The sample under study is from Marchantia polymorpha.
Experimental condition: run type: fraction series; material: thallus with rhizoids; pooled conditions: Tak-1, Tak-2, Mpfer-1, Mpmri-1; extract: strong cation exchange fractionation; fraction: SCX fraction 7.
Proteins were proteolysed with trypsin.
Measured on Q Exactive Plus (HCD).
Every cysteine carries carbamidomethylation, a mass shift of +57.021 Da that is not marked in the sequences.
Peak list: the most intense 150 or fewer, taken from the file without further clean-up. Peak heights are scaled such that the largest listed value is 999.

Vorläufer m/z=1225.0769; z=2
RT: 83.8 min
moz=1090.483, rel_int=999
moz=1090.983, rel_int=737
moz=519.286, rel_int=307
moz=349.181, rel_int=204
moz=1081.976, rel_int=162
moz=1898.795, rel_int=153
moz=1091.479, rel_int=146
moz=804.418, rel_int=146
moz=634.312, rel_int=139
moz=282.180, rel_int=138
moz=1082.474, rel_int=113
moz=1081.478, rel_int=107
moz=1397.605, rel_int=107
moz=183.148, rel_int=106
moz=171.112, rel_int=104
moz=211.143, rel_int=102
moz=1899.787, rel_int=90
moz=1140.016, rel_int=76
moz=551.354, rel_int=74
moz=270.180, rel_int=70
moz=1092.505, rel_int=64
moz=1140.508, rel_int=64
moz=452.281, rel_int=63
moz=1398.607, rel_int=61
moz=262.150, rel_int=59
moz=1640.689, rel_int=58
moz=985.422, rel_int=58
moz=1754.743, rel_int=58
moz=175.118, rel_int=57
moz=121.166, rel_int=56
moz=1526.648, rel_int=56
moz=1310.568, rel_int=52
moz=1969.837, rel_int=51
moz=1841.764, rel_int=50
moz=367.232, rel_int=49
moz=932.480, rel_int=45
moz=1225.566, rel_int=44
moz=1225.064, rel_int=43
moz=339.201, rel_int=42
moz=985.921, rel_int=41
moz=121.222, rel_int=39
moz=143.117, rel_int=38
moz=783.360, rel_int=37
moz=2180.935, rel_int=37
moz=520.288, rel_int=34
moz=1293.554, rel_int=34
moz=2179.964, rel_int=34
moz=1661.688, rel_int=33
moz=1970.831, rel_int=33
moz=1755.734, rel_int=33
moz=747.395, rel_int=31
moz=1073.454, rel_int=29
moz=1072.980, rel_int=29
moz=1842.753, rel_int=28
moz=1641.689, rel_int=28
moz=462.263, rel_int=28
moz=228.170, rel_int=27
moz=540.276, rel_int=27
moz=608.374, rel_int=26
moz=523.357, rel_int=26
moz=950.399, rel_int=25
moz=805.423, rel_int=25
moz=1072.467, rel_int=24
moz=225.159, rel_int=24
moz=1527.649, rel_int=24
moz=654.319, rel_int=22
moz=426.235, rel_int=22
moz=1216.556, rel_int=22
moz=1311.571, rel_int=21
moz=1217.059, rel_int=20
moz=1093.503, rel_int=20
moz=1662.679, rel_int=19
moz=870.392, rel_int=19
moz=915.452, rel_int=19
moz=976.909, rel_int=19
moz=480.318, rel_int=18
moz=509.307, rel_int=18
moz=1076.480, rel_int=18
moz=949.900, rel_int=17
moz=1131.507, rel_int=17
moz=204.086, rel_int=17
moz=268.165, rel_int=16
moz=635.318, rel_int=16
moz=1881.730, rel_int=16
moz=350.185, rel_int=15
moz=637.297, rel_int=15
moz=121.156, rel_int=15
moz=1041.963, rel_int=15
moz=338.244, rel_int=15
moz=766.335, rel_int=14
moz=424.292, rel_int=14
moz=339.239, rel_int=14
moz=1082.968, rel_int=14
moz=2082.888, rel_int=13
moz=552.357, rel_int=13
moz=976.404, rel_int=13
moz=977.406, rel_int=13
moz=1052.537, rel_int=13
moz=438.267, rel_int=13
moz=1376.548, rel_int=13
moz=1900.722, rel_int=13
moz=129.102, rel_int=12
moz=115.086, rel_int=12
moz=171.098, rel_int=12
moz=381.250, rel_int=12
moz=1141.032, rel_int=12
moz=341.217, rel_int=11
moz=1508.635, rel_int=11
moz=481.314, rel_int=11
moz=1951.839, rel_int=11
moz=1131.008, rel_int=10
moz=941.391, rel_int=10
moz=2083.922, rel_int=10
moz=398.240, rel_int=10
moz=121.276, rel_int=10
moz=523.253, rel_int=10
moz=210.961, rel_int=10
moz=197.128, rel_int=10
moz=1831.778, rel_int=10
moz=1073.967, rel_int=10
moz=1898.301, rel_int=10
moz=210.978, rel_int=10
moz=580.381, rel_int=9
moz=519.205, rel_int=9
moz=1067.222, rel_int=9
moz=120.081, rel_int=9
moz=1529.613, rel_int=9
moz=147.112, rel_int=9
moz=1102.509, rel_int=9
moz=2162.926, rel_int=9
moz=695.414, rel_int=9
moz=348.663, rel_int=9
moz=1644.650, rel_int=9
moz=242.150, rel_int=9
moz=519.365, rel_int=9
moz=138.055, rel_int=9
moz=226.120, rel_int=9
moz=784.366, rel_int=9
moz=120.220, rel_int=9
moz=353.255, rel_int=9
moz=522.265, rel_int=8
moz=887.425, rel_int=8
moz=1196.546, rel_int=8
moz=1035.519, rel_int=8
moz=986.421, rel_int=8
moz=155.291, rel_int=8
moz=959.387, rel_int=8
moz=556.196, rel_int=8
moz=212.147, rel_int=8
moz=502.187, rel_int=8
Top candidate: GLVPLAGSNNESW[+31.9898]CQGLDGLSSR [90%]
Monoisotopic mass: 2448.1340 Da
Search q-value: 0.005
Protein match: Fructose-bisphosphate aldolase (AXG93_4542s1060, A0A176W271)
Position in protein: 150-172
Observed mass: 2448.139 Da
Peak identities: y20 2+ (1090.483); y20 2+ M+1 (1090.983); y5 (519.286); y3 (349.181); y20-NH3 2+ (1081.976); y17 (1898.795); y20 2+ M+2 (1091.479); y8 (804.418); y6 (634.312); int PLA (282.180); y20-NH3 2+ M+1 (1082.474); y20-H2O 2+ (1081.478); y12 (1397.605); int PL-CO (183.148); b2 (171.112); int PL (211.143); y17 M+1 (1899.787); y21 2+ (1140.016); b6 (551.354); b3 (270.180); y10 (1092.505); y21 2+ M+1 (1140.508); y12 M+1 (1398.607); y2 (262.150); y14 (1640.689); y18 2+ (985.422); y15 (1754.743); y1 (175.118); y13 (1526.648); y11 (1310.568); y18 (1969.837); y16 (1841.764); b4 (367.232); y9 (932.480); parent 2+ M+1 (1225.566); parent 2+ (1225.064); int PLAG (339.201); y18 2+ M+1 (985.921); a2 (143.117); y5 M+1 (520.288); y11-NH3 (1293.554); y20 (2179.964); y18 M+1 (1970.831); y15 M+1 (1755.734); y7 (747.395); y16 M+1 (1842.753); y14 M+1 (1641.689); y4 (462.263); int PLAGSN (540.276); b7 (608.374); a6 (523.357); y17 2+ M+1 (950.399); y8 M+1 (805.423); y13 M+1 (1527.649); int PLAGS (426.235); parent-NH3 2+ (1216.556); y11 M+1 (1311.571); parent-NH3 2+ M+1 (1217.059); y10 M+1 (1093.503); y9-NH3 (915.452); y18-NH3 2+ (976.909); b5 (480.318); y17 2+ (949.900); y21-NH3 2+ (1131.507); y6 M+1 (635.318); y3 M+1 (350.185); y19 2+ (1041.963); a4 (339.239); y20-NH3 2+ M+2 (1082.968); b6 M+1 (552.357); y18-H2O 2+ (976.404); y18-NH3 2+ M+1 (977.406); b11 (1052.537); int VPLA (381.250); y13-H2O (1508.635); y21-H2O 2+ (1131.008); y17-NH3 2+ (941.391); b20-NH3 (2083.922); int VP (197.128); a7 (580.381); y20-NH3 (2162.926); int LAG (242.150); y18 2+ M+2 (986.421); int PL M+1 (212.147)